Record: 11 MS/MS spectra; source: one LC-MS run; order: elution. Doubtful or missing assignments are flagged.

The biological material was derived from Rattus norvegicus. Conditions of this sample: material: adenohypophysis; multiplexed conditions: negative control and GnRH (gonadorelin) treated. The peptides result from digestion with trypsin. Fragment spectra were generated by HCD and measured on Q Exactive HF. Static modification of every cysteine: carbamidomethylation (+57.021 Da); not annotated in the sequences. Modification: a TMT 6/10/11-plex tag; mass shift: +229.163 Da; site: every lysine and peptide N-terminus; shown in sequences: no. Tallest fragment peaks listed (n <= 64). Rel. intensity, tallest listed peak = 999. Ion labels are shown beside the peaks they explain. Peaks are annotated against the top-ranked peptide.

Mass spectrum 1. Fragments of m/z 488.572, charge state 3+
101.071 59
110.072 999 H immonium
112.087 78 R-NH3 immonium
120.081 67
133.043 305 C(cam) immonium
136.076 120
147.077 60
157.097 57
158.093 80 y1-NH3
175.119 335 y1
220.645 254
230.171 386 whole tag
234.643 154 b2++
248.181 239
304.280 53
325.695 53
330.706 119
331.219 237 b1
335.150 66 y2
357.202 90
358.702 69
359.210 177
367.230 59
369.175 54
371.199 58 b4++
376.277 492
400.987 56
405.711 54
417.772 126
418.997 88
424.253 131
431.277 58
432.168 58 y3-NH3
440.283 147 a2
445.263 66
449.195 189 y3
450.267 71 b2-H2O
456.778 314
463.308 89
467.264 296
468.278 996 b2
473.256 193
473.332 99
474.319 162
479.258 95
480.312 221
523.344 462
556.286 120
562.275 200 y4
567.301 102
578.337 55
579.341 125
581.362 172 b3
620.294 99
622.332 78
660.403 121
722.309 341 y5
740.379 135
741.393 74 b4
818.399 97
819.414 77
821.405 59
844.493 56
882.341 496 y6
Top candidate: THICCLNCR as its M+1 isotope
Confidence: 99%
Species: Rattus norvegicus
Stretches of unproven order: none

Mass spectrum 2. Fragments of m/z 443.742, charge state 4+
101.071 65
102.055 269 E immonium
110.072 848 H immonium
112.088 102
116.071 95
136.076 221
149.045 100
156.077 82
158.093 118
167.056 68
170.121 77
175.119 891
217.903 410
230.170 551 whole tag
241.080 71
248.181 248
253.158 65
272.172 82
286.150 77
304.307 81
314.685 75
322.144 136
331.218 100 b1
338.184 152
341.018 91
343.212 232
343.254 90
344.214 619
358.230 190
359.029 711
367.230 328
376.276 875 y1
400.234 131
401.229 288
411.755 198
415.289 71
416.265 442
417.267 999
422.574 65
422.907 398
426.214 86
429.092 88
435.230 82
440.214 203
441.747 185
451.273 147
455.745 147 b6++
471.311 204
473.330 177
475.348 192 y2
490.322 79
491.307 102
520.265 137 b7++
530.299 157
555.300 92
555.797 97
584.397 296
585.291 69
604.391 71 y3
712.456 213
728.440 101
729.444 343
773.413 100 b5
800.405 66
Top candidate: TTHGFHEEEVK
Confidence: 85%
Species: Rattus norvegicus
Stretches of unproven order: T2-F5

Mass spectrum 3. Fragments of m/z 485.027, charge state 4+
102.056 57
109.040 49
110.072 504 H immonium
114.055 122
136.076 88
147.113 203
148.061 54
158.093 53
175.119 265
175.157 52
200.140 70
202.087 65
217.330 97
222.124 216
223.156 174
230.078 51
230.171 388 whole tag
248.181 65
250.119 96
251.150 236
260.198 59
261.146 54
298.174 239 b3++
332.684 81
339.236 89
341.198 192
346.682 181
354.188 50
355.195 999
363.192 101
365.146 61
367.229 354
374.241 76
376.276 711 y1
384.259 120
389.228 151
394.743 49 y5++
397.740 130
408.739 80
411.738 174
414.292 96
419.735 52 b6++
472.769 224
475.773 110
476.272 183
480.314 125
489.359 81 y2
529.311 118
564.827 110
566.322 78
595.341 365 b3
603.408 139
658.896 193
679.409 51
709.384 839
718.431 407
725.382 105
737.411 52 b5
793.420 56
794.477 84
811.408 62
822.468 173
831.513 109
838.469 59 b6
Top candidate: DLHAATVN[Deamidated]PDPSLK
Confidence: 15%
Runners-up: FWPRGSVTQCIK [5%]; DLHAATVNPDPSLK as its M+1 isotope [5%]

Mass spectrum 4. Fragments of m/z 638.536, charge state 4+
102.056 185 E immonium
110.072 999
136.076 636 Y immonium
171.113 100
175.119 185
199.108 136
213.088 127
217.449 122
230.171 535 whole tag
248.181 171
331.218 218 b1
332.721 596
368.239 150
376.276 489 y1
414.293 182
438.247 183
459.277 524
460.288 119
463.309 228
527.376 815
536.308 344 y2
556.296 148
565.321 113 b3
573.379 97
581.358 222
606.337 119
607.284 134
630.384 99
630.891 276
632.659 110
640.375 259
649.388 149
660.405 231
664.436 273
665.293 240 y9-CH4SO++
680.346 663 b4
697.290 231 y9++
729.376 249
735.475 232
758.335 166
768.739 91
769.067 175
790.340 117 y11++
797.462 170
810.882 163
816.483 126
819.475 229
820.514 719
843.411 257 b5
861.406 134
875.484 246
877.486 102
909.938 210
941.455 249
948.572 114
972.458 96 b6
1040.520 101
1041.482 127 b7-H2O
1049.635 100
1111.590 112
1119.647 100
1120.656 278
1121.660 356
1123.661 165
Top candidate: TYADYESVNECM[Oxidation]EGVCK plus a sodium ion in place of a proton (+21.982 Da), site not determined
Confidence: 90%
Species: Rattus norvegicus

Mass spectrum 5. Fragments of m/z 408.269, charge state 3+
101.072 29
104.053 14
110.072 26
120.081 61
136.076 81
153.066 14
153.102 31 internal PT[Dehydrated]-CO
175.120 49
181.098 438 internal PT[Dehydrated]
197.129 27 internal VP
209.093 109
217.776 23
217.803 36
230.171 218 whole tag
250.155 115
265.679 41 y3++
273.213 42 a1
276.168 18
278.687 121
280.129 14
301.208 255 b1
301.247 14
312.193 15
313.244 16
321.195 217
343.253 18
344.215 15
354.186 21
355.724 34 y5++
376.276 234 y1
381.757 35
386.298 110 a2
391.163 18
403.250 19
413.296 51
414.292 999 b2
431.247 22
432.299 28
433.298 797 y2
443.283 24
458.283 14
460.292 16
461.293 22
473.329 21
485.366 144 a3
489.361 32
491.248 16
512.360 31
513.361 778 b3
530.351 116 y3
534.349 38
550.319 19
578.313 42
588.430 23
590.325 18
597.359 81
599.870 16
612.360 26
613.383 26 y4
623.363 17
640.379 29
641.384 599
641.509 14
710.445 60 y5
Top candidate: ALVPT[Dehydrated]PGK
Confidence: 90%
Species: Rattus norvegicus
Stretches of unproven order: none

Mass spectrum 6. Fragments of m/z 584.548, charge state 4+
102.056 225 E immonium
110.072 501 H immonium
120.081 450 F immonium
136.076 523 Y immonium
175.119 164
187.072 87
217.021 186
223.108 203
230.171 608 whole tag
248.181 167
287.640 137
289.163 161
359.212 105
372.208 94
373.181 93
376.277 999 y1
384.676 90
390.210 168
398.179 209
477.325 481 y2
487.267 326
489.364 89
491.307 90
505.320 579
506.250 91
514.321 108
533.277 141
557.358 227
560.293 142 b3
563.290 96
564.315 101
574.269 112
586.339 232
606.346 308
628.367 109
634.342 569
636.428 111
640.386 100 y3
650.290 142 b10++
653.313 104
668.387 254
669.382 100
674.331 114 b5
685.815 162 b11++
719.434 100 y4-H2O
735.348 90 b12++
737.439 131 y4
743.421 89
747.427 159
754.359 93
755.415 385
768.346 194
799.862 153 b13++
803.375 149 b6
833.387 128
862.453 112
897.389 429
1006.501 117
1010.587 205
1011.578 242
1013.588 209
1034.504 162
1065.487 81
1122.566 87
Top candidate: SQN[Deamidated]GGEPDFHAVEPYTK
Confidence: 95%
Stretches of unproven order: S1-N3, P7-H10

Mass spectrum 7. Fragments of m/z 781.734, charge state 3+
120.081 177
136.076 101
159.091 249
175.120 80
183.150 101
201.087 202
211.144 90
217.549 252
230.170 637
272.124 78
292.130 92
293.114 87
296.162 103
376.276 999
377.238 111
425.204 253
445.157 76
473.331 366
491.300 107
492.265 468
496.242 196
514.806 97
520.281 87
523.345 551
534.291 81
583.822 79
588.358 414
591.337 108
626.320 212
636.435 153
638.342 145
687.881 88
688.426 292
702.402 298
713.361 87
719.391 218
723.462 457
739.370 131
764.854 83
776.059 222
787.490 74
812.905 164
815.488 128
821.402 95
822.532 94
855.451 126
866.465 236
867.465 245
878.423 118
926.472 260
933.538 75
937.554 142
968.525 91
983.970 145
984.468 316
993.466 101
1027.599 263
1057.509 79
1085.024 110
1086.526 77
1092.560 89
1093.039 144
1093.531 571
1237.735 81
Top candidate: no reliable match

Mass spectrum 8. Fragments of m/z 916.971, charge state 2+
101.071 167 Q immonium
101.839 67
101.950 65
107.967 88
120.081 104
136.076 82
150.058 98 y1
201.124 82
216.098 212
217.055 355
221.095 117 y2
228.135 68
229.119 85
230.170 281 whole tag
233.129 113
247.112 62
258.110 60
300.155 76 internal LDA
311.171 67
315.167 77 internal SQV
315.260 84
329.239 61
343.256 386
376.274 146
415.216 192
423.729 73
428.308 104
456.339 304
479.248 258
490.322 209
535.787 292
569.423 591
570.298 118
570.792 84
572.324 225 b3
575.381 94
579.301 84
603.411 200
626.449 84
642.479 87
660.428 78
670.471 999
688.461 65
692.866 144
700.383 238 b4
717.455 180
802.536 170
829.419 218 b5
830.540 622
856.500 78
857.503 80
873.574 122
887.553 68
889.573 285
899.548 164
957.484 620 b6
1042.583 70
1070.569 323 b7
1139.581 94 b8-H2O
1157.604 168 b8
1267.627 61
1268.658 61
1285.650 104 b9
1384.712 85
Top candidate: NLDQEQLSQVLDAM
Confidence: 98%
Species: Rattus norvegicus
Stretches of unproven order: N1-D3, V10-D12

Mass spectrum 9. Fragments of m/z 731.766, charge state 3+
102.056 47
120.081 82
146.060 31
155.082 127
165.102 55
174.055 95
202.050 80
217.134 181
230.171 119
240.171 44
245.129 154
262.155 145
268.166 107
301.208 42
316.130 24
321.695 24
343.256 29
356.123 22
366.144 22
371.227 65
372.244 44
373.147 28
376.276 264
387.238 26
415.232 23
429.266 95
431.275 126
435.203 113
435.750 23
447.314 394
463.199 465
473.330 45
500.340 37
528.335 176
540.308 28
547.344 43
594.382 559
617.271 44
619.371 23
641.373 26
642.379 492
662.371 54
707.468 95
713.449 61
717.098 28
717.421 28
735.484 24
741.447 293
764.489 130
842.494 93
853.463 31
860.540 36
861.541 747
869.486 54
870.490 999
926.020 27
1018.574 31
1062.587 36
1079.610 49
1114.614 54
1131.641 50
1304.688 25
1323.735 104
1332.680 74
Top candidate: no confident match

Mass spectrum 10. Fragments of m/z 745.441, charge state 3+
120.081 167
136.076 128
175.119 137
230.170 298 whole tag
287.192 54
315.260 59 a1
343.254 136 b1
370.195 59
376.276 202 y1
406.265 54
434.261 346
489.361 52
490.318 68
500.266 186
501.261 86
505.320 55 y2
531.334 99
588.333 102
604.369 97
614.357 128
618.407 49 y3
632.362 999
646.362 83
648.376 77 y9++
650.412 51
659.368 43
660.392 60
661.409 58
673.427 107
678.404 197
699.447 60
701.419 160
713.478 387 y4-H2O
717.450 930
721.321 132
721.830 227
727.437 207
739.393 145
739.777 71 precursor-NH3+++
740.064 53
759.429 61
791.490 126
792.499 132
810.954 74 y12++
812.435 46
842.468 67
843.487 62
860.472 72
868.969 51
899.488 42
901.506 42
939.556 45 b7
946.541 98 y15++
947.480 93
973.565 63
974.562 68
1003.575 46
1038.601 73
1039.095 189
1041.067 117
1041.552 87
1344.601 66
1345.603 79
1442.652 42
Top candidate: IASLPVEVQEVSLLEK with a sodium ion in place of a proton (+21.982 Da) (unlocalised)
Confidence: 35%
Runners-up: LHTNRDDLLLIGPGNK [15%]
More than one sequence is compatible with the scan.

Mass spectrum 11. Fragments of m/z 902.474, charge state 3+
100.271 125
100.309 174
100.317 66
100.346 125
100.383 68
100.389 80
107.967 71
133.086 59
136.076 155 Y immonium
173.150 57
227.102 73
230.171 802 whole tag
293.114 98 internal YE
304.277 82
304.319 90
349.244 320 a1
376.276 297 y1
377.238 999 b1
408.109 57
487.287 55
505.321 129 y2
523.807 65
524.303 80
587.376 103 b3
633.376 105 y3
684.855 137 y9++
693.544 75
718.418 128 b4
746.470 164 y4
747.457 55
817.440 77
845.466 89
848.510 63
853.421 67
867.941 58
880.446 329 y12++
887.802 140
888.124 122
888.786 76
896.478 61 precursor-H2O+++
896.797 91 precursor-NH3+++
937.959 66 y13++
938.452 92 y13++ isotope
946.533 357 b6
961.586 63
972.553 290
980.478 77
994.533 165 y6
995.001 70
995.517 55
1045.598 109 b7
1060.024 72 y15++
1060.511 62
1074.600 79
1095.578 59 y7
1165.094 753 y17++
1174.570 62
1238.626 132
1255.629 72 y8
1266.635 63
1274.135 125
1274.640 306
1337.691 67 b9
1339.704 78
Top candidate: FPLMLDVYELCTPELQEK plus a sodium ion in place of a proton (+21.982 Da), site not determined
Confidence: 90%
Species: Rattus norvegicus